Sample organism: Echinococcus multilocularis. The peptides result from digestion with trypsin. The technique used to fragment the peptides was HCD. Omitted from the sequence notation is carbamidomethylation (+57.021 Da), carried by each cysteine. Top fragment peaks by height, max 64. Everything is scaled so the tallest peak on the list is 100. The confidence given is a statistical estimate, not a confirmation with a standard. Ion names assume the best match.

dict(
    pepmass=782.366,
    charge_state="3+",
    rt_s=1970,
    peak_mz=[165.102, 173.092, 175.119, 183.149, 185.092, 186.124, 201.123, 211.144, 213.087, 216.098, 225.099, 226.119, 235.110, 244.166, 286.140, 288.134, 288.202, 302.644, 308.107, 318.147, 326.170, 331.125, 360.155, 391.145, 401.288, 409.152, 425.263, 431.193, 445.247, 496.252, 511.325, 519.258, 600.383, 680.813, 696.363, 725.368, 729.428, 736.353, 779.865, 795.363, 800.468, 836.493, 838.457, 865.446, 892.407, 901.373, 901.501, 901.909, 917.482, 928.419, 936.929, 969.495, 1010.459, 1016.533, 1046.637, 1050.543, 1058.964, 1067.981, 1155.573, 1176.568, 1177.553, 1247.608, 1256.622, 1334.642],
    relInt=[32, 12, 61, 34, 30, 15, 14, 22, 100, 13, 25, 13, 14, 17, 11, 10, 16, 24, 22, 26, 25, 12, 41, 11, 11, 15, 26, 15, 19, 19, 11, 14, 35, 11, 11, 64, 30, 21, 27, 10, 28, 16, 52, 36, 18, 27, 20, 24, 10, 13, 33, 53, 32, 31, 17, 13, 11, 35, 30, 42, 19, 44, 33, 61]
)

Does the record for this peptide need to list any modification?
Nope.

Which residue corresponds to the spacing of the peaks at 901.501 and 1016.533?
Measured gap 115.032 versus residue mass 115.027: a match to aspartate (D).

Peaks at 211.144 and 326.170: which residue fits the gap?
The gap comes to 115.026. The residue that fits is aspartate (D), residue mass 115.027.

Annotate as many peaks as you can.
- 175.119: y1+
- 288.202: y2+
- 401.288: y3+
- 600.383: y5+
- 729.428: y6+
- 800.468: y7+
- 901.501: y8+
- 1016.533: y9+
- 1176.568: y10+
- 1247.608: y11+
- 1334.642: y12+
- 736.353: y13++
- 779.865: y14++
- 936.929: y18++
- 1010.459: y19++
- 1067.981: y20++
- 211.144: b2+
- 326.170: b3+
- 892.407: y17-H2O++
- 928.419: y18-NH3++
- 1058.964: y20-H2O++
- 183.149: a2+
- 331.125: internal GADS
- 360.155: internal PDF
- 431.193: internal PDFA

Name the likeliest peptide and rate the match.
LPDFAGADSHSACDTAEAQLIR (confidence 0.99)
Probably co-isolated: FCTWMLGQDHIR (2+), giving b2+ 308.107, b3+ 409.152, y3+ 425.263, y6+ 725.368, y7+ 838.457, y8+ 969.495, y9+ 1155.573, y10+ 1256.622